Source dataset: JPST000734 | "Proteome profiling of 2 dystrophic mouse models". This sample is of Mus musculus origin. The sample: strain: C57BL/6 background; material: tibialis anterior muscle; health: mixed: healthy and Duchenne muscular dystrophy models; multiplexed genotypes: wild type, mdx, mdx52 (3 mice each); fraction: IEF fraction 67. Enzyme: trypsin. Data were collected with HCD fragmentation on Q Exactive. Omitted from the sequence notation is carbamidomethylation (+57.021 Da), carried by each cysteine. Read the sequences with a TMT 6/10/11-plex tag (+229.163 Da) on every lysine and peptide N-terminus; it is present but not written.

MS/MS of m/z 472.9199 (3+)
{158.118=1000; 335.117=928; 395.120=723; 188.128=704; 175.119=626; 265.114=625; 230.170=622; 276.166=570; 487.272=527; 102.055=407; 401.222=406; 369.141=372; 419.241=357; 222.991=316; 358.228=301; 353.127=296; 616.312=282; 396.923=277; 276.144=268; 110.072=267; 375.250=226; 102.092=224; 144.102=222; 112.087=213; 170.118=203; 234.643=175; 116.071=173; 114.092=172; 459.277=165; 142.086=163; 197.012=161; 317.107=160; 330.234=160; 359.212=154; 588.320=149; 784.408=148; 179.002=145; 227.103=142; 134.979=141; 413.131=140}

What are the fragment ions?
y1: 175.12
y3: 419.24
y6^2+: 401.22
b2: 358.23
b3: 487.27
b4: 616.31
y6-17: 784.41
a2: 330.23
a3: 459.28
a4: 588.32
immonium E: 102.06
immonium R-17: 112.09
intact tag: 230.17

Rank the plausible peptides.
GAEEPERPFR
Reliability: firm
Lower-ranked matches: none

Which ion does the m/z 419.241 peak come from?
m/z 419.241 corresponds to y3, i.e. the last 3 residues (PFR), charge 1+.

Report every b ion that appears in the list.
b2, b3 and b4.